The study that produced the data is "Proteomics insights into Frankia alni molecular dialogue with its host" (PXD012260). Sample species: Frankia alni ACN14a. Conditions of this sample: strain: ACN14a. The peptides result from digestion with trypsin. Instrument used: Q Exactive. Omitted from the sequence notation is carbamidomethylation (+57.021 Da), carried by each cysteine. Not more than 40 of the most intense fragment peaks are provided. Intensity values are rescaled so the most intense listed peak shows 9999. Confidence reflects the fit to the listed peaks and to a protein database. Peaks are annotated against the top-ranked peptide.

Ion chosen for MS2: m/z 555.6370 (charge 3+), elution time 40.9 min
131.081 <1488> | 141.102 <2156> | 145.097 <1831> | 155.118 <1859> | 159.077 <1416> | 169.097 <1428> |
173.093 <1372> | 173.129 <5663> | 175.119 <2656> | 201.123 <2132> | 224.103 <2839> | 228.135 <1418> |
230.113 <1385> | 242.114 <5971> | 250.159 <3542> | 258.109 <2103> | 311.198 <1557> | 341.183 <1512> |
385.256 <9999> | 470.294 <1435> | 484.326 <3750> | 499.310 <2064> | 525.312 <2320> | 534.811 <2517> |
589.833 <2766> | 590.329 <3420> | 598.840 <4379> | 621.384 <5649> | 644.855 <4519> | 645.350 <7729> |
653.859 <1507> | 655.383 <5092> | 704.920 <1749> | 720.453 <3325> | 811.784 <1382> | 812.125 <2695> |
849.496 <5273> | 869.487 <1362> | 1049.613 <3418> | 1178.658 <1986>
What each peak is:
y1 175.12
y3 385.26
y4 484.33
y5 621.38
y5^2 311.20
y6 720.45
y7 849.50
y9 1049.61
y9^2 525.31
y10 1178.66
y10^2 589.83
y11^2 653.86
b2 159.08
y11-H2O^2 644.86
y11-NH3^2 645.35
b3-H2O 242.11
b4-H2O 341.18
a2 131.08
int(TV-CO) 173.13
int(TV) 201.12
int(VQ) 228.14
int(QE-CO) 230.11
int(QE) 258.11
y10^2 13C 590.33
First choice: ASTVQESIEVHVPIR
Conf.: 99%
Modifications: none | Calculated mass: 1663.8893 Da | Precursor error: -0.1 ppm | Explained intensity: 69% | Bond coverage: 10 of 14 | Protein: Coenzyme Q-binding protein COQ10 START domain-containing protein (FRAAL6787, Q0RAY0) | Organism: Frankia alni | Residues whose order the peaks leave open: A1-S2, T3-V4, S7-I8, P13-I14